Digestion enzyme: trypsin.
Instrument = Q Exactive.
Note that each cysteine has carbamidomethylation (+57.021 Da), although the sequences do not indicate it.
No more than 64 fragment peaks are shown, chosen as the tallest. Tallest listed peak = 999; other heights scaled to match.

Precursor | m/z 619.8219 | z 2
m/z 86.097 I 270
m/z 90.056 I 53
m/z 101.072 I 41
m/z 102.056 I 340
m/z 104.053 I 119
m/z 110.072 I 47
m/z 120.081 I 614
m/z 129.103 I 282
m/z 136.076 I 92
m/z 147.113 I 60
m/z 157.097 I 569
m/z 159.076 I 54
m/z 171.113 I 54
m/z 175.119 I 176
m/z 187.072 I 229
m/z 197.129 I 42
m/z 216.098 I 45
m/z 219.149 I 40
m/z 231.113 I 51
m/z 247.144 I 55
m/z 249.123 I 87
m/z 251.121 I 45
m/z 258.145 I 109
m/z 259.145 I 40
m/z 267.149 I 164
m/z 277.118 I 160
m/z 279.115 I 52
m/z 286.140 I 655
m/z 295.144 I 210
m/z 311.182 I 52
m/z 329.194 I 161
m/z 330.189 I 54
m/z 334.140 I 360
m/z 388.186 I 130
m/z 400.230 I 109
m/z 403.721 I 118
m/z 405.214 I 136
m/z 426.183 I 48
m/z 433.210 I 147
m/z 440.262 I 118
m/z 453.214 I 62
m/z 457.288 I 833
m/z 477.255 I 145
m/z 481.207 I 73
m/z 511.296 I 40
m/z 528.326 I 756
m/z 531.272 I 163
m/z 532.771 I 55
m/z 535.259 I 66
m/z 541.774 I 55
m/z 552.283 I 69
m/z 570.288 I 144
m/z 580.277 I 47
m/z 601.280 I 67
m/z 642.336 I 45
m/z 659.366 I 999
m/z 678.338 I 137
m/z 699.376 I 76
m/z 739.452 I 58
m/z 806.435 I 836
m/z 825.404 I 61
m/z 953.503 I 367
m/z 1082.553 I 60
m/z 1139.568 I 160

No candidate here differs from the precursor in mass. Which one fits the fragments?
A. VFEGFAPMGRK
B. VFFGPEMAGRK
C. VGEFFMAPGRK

The answer is C, VGEFFMAPGRK. In terms of matched b and y ions, the counts are 10 for A, 4 for B and 17 for C.

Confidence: 99%
Ions assigned: imm E 102.056 | imm M 104.053 | imm F 120.081 | a2 129.103 | y1 147.113 | b2 157.097 | internal-GE-CO 159.076 | internal-GE 187.072 | internal-EF-CO 249.123 | internal-FM-CO 251.121 | a3 258.145 | internal-FF-CO 267.149 | internal-EF 277.118 | internal-FM 279.115 | b3 286.140 | internal-FF 295.144 | internal-PGR 311.182 | y6++ 330.189 | internal-GEF 334.140 | y7++ 403.721 | a4 405.214 | internal-FFM 426.183 | b4 433.210 | y4-NH3 440.262 | y4 457.288 | y8++ 477.255 | internal-GEFF 481.207 | y5-NH3 511.296 | y5 528.326 | y9-H2O++ 532.771 | y9++ 541.774 | a5 552.283 | y10++ 570.288 | b5 580.277 | y6-NH3 642.336 | y6 659.366 | y7 806.435 | y8 953.503 | y9 1082.553 | y10 1139.568